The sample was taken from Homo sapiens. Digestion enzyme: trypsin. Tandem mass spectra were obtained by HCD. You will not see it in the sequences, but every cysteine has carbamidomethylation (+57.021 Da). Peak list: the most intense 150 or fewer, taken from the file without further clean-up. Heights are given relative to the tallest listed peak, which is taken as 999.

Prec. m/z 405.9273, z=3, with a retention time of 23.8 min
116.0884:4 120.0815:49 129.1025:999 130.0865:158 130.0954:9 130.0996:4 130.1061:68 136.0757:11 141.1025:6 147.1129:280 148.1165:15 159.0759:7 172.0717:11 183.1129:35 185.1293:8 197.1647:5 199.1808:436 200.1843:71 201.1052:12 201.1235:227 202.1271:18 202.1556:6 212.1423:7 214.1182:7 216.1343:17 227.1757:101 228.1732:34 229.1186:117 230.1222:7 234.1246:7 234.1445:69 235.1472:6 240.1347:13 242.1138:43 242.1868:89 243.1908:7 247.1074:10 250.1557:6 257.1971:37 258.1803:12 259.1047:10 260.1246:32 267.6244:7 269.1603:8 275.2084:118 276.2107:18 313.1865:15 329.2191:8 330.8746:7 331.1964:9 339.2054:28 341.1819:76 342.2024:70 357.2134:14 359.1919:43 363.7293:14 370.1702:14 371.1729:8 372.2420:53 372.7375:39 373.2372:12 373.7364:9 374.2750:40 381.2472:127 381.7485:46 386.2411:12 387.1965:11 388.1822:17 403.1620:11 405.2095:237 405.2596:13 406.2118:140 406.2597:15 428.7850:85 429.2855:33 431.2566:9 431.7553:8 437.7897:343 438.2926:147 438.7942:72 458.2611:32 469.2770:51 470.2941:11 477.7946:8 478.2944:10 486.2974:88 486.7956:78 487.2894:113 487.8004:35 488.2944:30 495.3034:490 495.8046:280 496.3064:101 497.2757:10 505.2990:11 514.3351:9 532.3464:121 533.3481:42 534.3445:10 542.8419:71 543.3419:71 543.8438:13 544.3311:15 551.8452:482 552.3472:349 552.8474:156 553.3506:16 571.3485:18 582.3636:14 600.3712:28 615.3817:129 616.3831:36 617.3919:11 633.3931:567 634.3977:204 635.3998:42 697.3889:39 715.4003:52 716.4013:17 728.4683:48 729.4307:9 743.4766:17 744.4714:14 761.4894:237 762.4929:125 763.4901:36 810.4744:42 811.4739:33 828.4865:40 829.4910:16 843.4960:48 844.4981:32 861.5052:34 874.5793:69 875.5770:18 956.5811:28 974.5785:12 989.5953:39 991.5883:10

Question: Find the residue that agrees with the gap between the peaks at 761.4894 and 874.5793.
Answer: For a gap of 113.0899, the match is leucine or isoleucine (L/I), with residue mass 113.0841.

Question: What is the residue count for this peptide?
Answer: Length: 11 residues.

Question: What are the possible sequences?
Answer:
1. ILDLKTGTVKK (99%)

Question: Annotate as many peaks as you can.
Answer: 129.10 y1-H2O, 130.09 y1-NH3, 147.11 y1, 148.12 y1 isotope, 159.08 int TG, 183.11 int TV-H2O, 199.18 a2, 200.18 a2 isotope, 201.12 int TV, 202.13 int TV isotope, 227.18 b2, 229.12 int LD, 230.12 int LD isotope, 242.11 int TGT-H2O, 242.19 int LK, 243.19 int LK isotope, 257.20 y2-H2O, 258.18 y2-NH3, 260.12 int TGT, 275.21 y2, 276.21 y2 isotope, 329.22 int TVK, 342.20 b3, 357.21 int DLK, 359.19 int TGTV, 372.24 y7-H2O(2+), 372.74 y7-NH3(2+), 373.24 y7-NH3(2+) isotope, 373.74 y7-NH3(2+) 2nd isotope, 374.28 y3, 381.25 y7(2+), 381.75 y7(2+) isotope, 386.24 int GTVK, 428.79 y8-H2O(2+), 429.29 y8-H2O(2+) isotope, 437.79 y8(2+), 438.29 y8(2+) isotope, 438.79 y8(2+) 2nd isotope, 458.26 int DLKT, 470.29 int LDLK, 486.30 y9-H2O(2+), 486.80 y9-H2O(2+) isotope, 495.30 y9(2+), 495.80 y9(2+) isotope, 496.31 y9(2+) 2nd isotope, 514.34 y5-H2O, 532.35 y5, 533.35 y5 isotope, 542.84 y10-H2O(2+), 543.34 y10-H2O(2+) isotope, 543.84 y10-H2O(2+) 2nd isotope, 551.85 y10(2+), 552.35 y10(2+) isotope, 552.85 y10(2+) 2nd isotope, 553.35 y10(2+) 3rd isotope, 615.38 y6-H2O, 616.38 y6-H2O isotope, 617.39 y6-H2O 2nd isotope, 633.39 y6, 634.40 y6 isotope, 635.40 y6 2nd isotope, 743.48 y7-H2O, 761.49 y7, 762.49 y7 isotope, 763.49 y7 2nd isotope, 874.58 y8, 875.58 y8 isotope, 989.60 y9

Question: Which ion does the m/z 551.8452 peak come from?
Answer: The annotation at m/z 551.8452 is y10(2+), which stands for the last 10 residues (LDLKTGTVKK), charge 2+.

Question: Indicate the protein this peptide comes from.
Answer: Aryl hydrocarbon receptor nuclear translocator 2 (ARNT2, Q9HBZ2), residues 210 to 220 (not unique: other genes encoding it, 1).